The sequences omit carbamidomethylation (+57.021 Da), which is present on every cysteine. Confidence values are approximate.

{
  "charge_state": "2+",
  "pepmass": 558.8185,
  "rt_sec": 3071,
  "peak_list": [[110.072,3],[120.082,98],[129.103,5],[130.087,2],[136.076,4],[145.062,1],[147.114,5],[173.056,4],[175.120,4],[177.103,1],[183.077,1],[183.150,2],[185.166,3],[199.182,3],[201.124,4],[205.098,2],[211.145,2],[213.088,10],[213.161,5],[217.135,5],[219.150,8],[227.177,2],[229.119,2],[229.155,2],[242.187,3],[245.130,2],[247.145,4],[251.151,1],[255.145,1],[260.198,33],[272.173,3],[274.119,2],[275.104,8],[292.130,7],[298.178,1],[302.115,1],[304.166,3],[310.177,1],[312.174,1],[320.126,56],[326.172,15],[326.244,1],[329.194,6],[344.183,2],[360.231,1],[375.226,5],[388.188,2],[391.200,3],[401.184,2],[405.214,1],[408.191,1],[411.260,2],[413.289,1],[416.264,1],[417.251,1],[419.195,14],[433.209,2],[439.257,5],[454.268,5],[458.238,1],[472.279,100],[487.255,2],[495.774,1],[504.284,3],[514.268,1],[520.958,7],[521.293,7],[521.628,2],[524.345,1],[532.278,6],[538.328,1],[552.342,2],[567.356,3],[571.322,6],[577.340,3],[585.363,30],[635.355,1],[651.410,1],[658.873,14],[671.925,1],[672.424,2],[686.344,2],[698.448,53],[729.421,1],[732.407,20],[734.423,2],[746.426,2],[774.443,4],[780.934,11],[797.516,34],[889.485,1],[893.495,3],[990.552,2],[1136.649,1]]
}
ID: DGFVLIPDLK
ID confidence: 99%
Runners-up: none in contention
Modifications: none; Intensity explained: 78%; Bond coverage: 8 of 9; Protein match: m7GpppX diphosphatase (DCPS, Q96C86); Position in protein: 198-207; Stretches of unproven order: D1-G2
Fragment ions: {"y4": 472.279, "F immonium": 120.082, "b3": 320.126, "y6": 698.448, "y7": 797.516, "y2": 260.198, "y5": 585.363, "internal IPD": 326.172, "b4": 419.195, "internal PD": 213.088, "internal FV-CO": 219.150, "a3": 292.130, "b5": 532.278, "internal VL": 213.161, "internal LIPD": 439.257, "y4-H2O": 454.268, "y3": 375.226, "y1-H2O": 129.103, "y1": 147.114, "b2": 173.056, "internal DL-CO": 201.124, "internal FV": 247.145, "a4": 391.200, "a5": 504.284, "y2-H2O": 242.187, "internal VL-CO": 185.166, "internal GFV": 304.166, "internal LI-CO": 199.182, "y5-H2O": 567.356, "internal IP": 211.145, "internal LI": 227.177, "internal GF": 205.098, "internal IP-CO": 183.150, "b4-H2O": 401.184, "internal DL": 229.119, "y1-NH3": 130.087, "a2": 145.062, "b3-H2O": 302.115, "internal VLI": 326.244, "internal GF-CO": 177.103, "internal GFVL": 417.251, "b5-H2O": 514.268, "internal FVL": 360.231}

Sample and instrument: The sample is from Homo sapiens. Fragmentation: HCD.